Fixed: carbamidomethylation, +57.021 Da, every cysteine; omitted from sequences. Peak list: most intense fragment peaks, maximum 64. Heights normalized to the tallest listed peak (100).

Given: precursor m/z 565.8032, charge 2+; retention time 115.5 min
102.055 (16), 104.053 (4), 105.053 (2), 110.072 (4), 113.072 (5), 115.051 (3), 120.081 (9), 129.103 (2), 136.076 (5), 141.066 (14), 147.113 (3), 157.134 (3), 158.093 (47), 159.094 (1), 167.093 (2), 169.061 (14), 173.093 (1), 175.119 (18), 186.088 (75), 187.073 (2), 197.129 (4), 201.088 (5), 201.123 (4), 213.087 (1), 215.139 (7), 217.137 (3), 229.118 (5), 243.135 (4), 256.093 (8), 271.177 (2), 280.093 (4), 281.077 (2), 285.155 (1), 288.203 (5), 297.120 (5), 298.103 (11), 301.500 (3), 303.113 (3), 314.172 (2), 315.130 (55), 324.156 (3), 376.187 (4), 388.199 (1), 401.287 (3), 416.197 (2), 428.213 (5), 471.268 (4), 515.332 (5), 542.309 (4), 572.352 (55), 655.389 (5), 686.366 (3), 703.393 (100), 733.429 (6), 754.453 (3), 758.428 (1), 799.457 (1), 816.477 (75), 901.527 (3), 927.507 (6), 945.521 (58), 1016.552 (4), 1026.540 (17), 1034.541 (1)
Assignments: [(175.119, "y1"), (288.203, "y2"), (401.287, "y3"), (515.332, "y4"), (572.352, "y5"), (703.393, "y6"), (816.477, "y7"), (945.521, "y8"), (1016.552, "y9"), (186.088, "b2"), (315.130, "b3"), (428.213, "b4"), (271.177, "y2-NH3"), (686.366, "y6-NH3"), (799.457, "y7-NH3"), (927.507, "y8-H2O"), (169.061, "b2-NH3"), (297.120, "b3-H2O"), (298.103, "b3-NH3"), (158.093, "a2"), (173.093, "internal AE-CO"), (201.088, "internal AE"), (215.139, "internal EI-CO"), (243.135, "internal EI"), (285.155, "internal GNI"), (303.113, "internal MGN"), (314.172, "internal AEI"), (416.197, "internal IMGN"), (102.055, "E immonium"), (104.053, "M immonium")]
Best candidate: NAEIMGNILR
Est. probability: 99%
PTMs: none | Chemical formula: C47H83N15O15S | Calculated monoisotopic mass: 1129.5914 Da | Precursor error: +0.4 ppm | Matched intensity: 81% | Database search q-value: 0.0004 | Protein match: Ornithine aminotransferase (OAT, Q5ZJ29) | Protein positions: 348-357 | Organism: Gallus gallus | Precursor neutral mass: 1129.592 Da
Likely co-fragmented peptide: VEFVLAGAAPR, charge 2, m/z 565.32; its peaks: b2 229.118, b3 376.187, y5 471.268, y6 542.309, y7 655.389, y8 754.453, y9 901.527

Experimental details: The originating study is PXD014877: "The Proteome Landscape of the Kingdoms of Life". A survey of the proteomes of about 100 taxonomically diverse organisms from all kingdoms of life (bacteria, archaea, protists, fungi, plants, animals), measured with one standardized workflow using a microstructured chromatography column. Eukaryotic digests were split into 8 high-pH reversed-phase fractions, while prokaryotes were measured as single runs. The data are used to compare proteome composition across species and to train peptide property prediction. Recorded for this sample: organism: Gallus gallus; fraction: high-pH fraction 7. Protease for the digest: trypsin. The peptide ions were fragmented by HCD; the mass spectrometer was Q Exactive.